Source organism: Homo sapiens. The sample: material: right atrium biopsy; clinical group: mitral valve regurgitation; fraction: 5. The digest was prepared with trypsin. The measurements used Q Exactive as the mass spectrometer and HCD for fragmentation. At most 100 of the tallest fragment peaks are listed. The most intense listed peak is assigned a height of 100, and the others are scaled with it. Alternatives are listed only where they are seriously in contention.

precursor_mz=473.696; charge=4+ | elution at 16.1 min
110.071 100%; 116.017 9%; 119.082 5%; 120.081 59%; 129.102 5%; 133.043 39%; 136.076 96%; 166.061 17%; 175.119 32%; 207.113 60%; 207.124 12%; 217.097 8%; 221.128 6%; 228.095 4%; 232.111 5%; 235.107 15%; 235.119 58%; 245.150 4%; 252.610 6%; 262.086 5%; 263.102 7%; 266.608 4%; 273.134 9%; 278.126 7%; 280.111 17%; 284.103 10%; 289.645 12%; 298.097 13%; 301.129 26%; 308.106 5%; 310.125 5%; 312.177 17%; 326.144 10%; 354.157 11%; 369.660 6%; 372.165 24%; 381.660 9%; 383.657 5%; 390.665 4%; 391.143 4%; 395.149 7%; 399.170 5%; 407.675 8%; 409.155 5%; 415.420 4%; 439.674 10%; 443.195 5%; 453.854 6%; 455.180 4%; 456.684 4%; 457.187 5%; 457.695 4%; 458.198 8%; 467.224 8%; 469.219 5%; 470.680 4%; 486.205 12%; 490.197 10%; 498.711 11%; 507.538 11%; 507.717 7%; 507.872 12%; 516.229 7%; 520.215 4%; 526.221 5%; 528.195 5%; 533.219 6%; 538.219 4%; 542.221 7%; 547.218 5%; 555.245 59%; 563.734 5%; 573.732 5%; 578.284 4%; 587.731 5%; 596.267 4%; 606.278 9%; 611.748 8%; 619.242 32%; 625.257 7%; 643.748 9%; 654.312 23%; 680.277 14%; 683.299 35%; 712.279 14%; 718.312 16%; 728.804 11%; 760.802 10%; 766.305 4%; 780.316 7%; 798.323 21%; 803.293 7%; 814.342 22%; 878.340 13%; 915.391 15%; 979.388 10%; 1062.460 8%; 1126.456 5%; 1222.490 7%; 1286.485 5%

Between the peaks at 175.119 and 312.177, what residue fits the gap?
Taking the difference yields 137.058, in agreement with histidine (H), residue mass 137.059.

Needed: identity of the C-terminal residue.
Arginine (R).

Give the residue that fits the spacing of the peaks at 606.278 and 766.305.
Observed difference: 160.027. Matching residue: cysteine (C) with carbamidomethylation. Residue mass: 160.031.

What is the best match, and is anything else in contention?
AYHPHC[Carbamidomethyl]FTC[Carbamidomethyl]VM[Oxidation]C[Carbamidomethyl]HR
Assignment confidence: near certain, 99%

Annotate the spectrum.
- 110.071: immonium H
- 120.081: immonium F
- 133.043: immonium C(cam)
- 136.076: immonium Y
- 175.119: y(1)
- 207.113: a(2)
- 207.124: internal HP-CO
- 217.097: b(2)-H2O
- 228.095: y(3)-NH3++
- 235.107: b(2)
- 235.119: internal HP
- 262.086: internal TC[Carbamidomethyl]
- 273.134: internal YH-CO
- 278.126: y(4)-CH4SO++
- 280.111: internal C[Carbamidomethyl]F-CO
- 298.097: internal HC[Carbamidomethyl]
- 301.129: internal YH
- 308.106: internal C[Carbamidomethyl]F
- 310.125: y(4)++
- 312.177: y(2)
- 354.157: b(3)-H2O
- 372.165: b(3)
- 383.657: b(6)++
- 391.143: internal C[Carbamidomethyl]FT-H2O
- 395.149: internal PHC[Carbamidomethyl]
- 407.675: y(6)-CH4SO++
- 409.155: internal C[Carbamidomethyl]FT
- 439.674: y(6)++
- 455.180: y(3)-NH3
- 457.187: b(7)++
- 457.695: parent-CH4SO++++
- 458.198: y(7)-CH4SO++
- 469.219: b(4)
- 490.197: y(7)++
- 498.711: b(8)-H2O++
- 507.538: y(11)+++
- 507.717: b(8)++
- 507.872: y(11)+++ isotope
- 555.245: y(4)-CH4SO
- 563.734: y(8)++
- 578.284: a(5)
- 587.731: b(9)++
- 606.278: b(5)
- 611.748: y(9)-CH4SO++
- 619.242: y(4)
- 643.748: y(9)++
- 654.312: y(5)-CH4SO
- 680.277: y(10)-CH4SO++
- 712.279: y(10)++
- 718.312: y(5)
- 728.804: y(11)-CH4SO++
- 760.802: y(11)++
- 766.305: b(6)
- 803.293: internal PHC[Carbamidomethyl]FTC[Carbamidomethyl]
- 814.342: y(6)-CH4SO
- 878.340: y(6)
- 915.391: y(7)-CH4SO
- 979.388: y(7)
- 1062.460: y(8)-CH4SO
- 1126.456: y(8)
- 1222.490: y(9)-CH4SO
- 1286.485: y(9)

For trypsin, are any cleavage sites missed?
Missed sites: 0.

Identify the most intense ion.
Peak m/z 110.071 -> immonium H: the immonium ion of histidine.

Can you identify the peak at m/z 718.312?
Ion y(5) is the peak at m/z 718.312: the last 5 residues (VMCHR), charge 1+.